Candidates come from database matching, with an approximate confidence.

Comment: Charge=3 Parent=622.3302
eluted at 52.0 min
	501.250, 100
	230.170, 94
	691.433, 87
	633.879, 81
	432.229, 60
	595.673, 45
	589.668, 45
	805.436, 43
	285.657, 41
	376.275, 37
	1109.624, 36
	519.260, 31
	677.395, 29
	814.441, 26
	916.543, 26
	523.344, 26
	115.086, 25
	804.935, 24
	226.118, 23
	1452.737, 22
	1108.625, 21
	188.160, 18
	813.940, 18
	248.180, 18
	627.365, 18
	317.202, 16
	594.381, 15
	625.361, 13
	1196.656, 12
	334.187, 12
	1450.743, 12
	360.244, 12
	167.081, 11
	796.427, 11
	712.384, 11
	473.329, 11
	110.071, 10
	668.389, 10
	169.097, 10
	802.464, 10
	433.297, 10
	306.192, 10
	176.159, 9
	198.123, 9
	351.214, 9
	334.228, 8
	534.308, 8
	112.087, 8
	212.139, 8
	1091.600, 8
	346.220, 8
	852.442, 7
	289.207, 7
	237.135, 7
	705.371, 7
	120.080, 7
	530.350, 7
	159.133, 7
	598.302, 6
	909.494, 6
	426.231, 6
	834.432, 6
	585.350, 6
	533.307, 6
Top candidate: (tmt)-SDS(ph)PPRPQPAFK(tmt)
Estimated confidence: near certain
Other possibilities: nothing close
Calculated monoisotopic mass: 1863.9650 Da | Intensity explained: 53% | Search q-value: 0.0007 | Source protein: Reticulon-4 (RTN4, Q9NQC3) | Taxon: Homo sapiens | Precursor neutral mass: 1863.969 Da | Termini: one end was not made by the enzyme | Stretches of unproven order: P5-R6, P7-Q8
Ion assignments:
	501.250, 100 [b3-H3PO4]
	230.170, 94 [tag ion]
	691.433, 87 [y4]
	633.879, 81 [y9++]
	432.229, 60 [b2]
	595.673, 45 [n/a]
	589.668, 45 [precursor-H3PO4+++]
	805.436, 43 [n/a]
	285.657, 41 [n/a]
	376.275, 37 [y1]
	1109.624, 36 [n/a]
	519.260, 31 [n/a]
	677.395, 29 [n/a]
	814.441, 26 [n/a]
	916.543, 26 [y6]
	523.344, 26 [y2]
	115.086, 25 [n/a]
	804.935, 24 [n/a]
	226.118, 23 [PQ internal]
	1452.737, 22 [n/a]
	1108.625, 21 [n/a]
	188.160, 18 [n/a]
	813.940, 18 [n/a]
	248.180, 18 [n/a]
	627.365, 18 [n/a]
	317.202, 16 [b1]
	594.381, 15 [y3]
	625.361, 13 [y9-NH3++]
	1196.656, 12 [n/a]
	334.187, 12 [n/a]
	1450.743, 12 [n/a]
	360.244, 12 [n/a]
	167.081, 11 [n/a]
	796.427, 11 [n/a]
	712.384, 11 [n/a]
	473.329, 11 [n/a]
	110.071, 10 [n/a]
	668.389, 10 [y10-H3PO4++]
	169.097, 10 [PA internal]
	802.464, 10 [y5-NH3]
	433.297, 10 [n/a]
	306.192, 10 [n/a]
	176.159, 9 [n/a]
	198.123, 9 [PQ-CO internal]
	351.214, 9 [PPR internal]
	334.228, 8 [n/a]
	534.308, 8 [n/a]
	112.087, 8 [Imm-R-NH3]
	212.139, 8 [n/a]
	1091.600, 8 [n/a]
	346.220, 8 [y4++]
	852.442, 7 [n/a]
	289.207, 7 [a1]
	237.135, 7 [n/a]
	705.371, 7 [n/a]
	120.080, 7 [Imm-F]
	530.350, 7 [n/a]
	159.133, 7 [n/a]
	598.302, 6 [b4-H3PO4]
	909.494, 6 [n/a]
	426.231, 6 [b6-H3PO4++]
	834.432, 6 [n/a]
	585.350, 6 [y8++]
	533.307, 6 [n/a]

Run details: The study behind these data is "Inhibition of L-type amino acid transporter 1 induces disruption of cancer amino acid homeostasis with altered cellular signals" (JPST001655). The origin of the sample is Homo sapiens. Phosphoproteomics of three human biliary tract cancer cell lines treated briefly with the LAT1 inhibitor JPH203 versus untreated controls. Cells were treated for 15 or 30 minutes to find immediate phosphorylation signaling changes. The sample: material: biliary tract cancer cells; strain: KKU-213; time: 30 min; extract: Fe(III)-IMAC phosphopeptide enrichment. The proteins underwent trypsin digestion. Recorded on Q Exactive.